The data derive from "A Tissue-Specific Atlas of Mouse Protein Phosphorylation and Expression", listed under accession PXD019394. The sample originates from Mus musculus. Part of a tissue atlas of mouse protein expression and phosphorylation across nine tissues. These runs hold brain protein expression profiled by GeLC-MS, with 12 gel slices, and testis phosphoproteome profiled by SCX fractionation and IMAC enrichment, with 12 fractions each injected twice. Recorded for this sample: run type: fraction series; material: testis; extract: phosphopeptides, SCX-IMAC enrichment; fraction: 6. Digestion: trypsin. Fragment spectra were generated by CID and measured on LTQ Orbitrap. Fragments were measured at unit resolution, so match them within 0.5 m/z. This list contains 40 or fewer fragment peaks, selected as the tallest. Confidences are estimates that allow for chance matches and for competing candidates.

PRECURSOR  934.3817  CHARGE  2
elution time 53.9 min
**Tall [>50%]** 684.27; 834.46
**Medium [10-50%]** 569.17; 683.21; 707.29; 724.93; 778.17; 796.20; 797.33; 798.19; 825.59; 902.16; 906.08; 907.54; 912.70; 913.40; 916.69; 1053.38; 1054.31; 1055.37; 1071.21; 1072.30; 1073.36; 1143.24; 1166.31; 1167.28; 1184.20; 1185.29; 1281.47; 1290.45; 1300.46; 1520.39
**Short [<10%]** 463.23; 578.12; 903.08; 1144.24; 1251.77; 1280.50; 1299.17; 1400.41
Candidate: unassigned
Neutral mass: 1866.749 Da